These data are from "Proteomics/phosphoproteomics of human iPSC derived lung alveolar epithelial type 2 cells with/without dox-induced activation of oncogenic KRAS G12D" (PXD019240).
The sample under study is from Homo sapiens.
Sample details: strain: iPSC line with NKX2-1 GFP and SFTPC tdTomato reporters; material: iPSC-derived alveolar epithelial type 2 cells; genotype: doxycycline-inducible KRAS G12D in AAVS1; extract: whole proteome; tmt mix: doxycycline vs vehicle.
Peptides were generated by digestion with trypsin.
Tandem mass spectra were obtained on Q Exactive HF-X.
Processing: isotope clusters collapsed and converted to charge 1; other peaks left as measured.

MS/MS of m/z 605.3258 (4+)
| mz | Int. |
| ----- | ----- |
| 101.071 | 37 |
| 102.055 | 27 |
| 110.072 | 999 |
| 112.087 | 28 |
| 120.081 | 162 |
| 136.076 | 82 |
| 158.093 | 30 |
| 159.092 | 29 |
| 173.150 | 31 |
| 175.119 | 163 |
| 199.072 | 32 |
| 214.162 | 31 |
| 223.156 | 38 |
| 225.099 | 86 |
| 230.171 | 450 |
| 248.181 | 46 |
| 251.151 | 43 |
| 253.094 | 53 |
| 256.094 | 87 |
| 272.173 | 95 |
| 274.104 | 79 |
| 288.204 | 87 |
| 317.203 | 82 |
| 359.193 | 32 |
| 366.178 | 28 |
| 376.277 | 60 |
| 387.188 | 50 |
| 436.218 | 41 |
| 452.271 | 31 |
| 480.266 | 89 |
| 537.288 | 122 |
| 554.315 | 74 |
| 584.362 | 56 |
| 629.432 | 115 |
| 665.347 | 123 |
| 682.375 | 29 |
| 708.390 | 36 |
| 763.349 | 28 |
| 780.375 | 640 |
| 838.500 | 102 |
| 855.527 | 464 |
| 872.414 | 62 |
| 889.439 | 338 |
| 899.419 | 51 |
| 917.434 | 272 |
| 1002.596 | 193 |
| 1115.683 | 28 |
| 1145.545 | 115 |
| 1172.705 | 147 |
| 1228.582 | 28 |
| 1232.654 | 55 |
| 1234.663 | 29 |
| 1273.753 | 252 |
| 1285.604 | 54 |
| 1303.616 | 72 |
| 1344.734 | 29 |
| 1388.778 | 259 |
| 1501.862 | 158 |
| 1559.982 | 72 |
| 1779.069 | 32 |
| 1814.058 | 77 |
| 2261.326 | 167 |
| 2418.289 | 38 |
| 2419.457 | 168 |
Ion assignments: 101.071 = imm Q, 102.055 = imm E, 110.072 = imm H, 112.087 = imm R-17, 120.081 = imm F, 136.076 = imm Y, 158.093 = y1-17, 175.119 = y1, 223.156 = internal HL-28, 225.099 = internal DH-28, 230.171 = intact tag, 251.151 = internal HL, 253.094 = internal DH, 256.094 = internal DTG-18, 272.173 = y2, 274.104 = internal DTG, 317.203 = b1, 366.178 = internal DHL, 387.188 = internal LDTG, 452.271 = a2, 480.266 = b2, 537.288 = b3, 584.362 = internal PEK(tmt), 629.432 = y3, 665.347 = b4, 763.349 = b5-17, 780.375 = b5, 838.500 = y5-17, 855.527 = y5, 889.439 = a6, 899.419 = b6-18, 917.434 = b6, 1002.596 = y6, 1115.683 = y7, 1145.545 = b8, 1172.705 = y8, 1228.582 = b9-18, 1273.753 = y9, 1285.604 = b10-18, 1303.616 = b10, 1388.778 = y10, 1501.862 = y11, 2418.289 = prec
Best match: (tmt)-SYGQDHLDTGLFPEK(tmt)PR, probability 0.99
Modifications: a TMT 6/10/11-plex tag on the N-terminus and a TMT 6/10/11-plex tag on K15 | Calculated monoisotopic mass: 2417.2745 Da | Intensity explained: 84% | Protein's organism: Homo sapiens | Measured neutral mass: 2417.274 Da | Residues the ladder does not order: P13-E14